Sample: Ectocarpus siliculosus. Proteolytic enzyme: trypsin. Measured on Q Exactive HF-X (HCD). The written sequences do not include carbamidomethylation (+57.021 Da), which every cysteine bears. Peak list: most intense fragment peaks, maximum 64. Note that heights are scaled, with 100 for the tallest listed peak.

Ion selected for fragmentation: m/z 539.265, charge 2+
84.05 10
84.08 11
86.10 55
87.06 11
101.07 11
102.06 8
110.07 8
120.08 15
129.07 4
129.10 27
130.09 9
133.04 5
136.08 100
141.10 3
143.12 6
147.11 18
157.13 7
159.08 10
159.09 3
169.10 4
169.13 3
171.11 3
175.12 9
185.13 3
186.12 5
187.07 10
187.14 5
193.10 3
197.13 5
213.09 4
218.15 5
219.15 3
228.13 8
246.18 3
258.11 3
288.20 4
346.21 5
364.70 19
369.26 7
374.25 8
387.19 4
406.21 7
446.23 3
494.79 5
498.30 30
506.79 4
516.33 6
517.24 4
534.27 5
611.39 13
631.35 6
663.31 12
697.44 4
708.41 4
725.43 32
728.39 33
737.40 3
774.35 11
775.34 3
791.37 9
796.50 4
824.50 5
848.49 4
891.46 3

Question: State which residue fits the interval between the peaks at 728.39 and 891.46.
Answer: The step is 163.07; tyrosine (Y) has residue mass 163.06 and matches it.

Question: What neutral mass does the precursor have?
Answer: In daltons, 1076.515, from (m/z − 1.00728) × 2.

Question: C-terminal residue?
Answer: K, lysine.

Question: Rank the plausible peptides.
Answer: DAYPDGLAGAK
Posterior probability: 99%

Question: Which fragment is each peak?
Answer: Y immonium (136.08) | L/I immonium (86.10) | y8 (728.39) | y1-H2O (129.10) | y8²⁺ (364.70) | y1 (147.11) | int(AG-CO) (101.07) | K-NH3 immonium (84.08) | b2 (187.07) | a2 (159.08) | y1-NH3 (130.09) | int(LA-CO) (157.13) | y7 (631.35) | int(GL-CO) (143.12) | y4 (346.21) | y2 (218.15) | int(AG) (129.07) | int(PD) (213.09) | y9²⁺ (446.23) | y9 (891.46) | int(LA) (185.13) | int(GL) (171.11)
Looks chimeric with: RLVELNVQEQCVK [z=3] - y2 (246.18) | b3 (369.26) | y3 (406.21) | b4 (498.30) | y4 (534.27) | b5 (611.39) | y5 (663.31) | b6 (725.43) | y6 (791.37) | b7 (824.50)